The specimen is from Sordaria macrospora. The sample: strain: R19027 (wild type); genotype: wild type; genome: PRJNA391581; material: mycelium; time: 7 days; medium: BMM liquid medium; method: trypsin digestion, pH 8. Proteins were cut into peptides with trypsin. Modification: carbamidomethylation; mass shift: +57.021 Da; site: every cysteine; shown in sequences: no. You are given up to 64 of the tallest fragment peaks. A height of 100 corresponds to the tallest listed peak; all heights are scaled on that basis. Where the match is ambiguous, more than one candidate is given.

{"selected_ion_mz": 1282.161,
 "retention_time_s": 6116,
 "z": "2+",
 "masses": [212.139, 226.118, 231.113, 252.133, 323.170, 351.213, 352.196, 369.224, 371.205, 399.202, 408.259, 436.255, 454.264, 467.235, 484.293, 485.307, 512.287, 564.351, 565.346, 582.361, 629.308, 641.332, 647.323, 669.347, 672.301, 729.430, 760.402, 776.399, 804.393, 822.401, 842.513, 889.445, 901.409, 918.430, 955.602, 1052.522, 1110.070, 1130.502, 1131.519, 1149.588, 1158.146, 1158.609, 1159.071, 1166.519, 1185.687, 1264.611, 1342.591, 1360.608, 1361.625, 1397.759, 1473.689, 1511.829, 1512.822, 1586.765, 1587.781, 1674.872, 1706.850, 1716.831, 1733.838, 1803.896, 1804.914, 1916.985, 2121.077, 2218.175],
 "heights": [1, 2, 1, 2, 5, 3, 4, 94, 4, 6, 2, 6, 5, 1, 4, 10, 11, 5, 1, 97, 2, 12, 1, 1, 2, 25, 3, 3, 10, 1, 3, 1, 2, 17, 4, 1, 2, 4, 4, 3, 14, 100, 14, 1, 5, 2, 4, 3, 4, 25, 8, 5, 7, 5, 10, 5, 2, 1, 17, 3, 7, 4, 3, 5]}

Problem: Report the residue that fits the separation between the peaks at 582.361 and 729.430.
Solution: For a gap of 147.069, the match is phenylalanine (F), with residue mass 147.068.

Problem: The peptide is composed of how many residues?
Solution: The peptide has 22 residues.

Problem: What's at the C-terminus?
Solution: K, lysine.

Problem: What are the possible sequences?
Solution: FTPPGFIEYNPDTELIFPPQLK
Chance of being right: 99%

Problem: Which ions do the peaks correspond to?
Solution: 231.113 b_2-H2O | 252.133 PPG internal | 323.170 PPQ internal | 399.202 PPGF internal | 436.255 PPQL internal | 485.307 y_4 | 512.287 PPGFI internal | 582.361 y_5 | 629.308 b_6-H2O | 641.332 PPGFIE internal | 647.323 b_6 | 669.347 PDTELI internal | 729.430 y_6 | 760.402 b_7 | 842.513 y_7 | 889.445 b_8 | 955.602 y_8 | 1052.522 b_9 | 1149.588 y_20-NH3++ | 1185.687 y_10 | 1360.608 b_12-H2O | 1361.625 b_12-NH3 | 1397.759 y_12 | 1511.829 y_13 | 1512.822 y_13 isotope | 1674.872 y_14 | 1803.896 y_15 | 1916.985 y_16 | 2121.077 y_18 | 2218.175 y_19

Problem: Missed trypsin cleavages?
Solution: No.

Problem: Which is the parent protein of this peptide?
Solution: xanthine dehydrogenase (SMACR_04084, A0A8S8ZLZ7), residues 230 to 251.

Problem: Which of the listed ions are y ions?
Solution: y4, y5, y6, y7, y8, y10, y12, y13, y14, y15, y16, y18 and y19.

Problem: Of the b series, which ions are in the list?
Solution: b6, b7, b8 and b9.